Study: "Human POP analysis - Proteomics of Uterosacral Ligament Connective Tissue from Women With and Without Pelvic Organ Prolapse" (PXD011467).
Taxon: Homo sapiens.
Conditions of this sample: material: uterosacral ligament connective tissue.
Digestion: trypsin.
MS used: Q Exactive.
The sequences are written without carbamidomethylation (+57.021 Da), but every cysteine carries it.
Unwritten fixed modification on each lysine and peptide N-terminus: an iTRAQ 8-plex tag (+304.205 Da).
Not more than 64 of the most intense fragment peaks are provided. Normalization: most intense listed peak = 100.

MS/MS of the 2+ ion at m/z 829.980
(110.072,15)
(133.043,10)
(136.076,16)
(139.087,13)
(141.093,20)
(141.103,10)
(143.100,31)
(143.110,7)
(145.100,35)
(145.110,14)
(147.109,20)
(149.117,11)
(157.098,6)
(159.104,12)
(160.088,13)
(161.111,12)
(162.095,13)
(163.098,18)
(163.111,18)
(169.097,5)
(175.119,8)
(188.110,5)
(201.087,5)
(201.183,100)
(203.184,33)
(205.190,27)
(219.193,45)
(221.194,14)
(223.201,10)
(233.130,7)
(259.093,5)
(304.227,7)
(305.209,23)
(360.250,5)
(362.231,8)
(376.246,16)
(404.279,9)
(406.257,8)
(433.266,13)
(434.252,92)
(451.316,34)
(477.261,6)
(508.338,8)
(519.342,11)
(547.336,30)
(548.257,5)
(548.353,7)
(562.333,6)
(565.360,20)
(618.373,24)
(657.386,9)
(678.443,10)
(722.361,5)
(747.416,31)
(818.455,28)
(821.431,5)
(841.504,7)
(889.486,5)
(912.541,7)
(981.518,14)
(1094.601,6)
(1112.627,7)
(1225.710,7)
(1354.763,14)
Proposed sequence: EIAEAYLGGK (prob. 0.99)
Modifications: only the fixed ones | Explained intensity: 37% | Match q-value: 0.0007 | Source protein: Heat shock-related 70 kDa protein 2 (HSPA2, P54652) | Protein positions: 130-139 | Taxon: Homo sapiens
Annotated peaks:
136.076,Imm-Y
305.209,cleaved tag
406.257,a_1
434.252,b_1
451.316,y_1
508.338,y_2
519.342,a_2
547.336,b_2
565.360,y_3
618.373,b_3
678.443,y_4
747.416,b_4
818.455,b_5
841.504,y_5
912.541,y_6
981.518,b_6
1094.601,b_7
1112.627,y_8
1225.710,y_9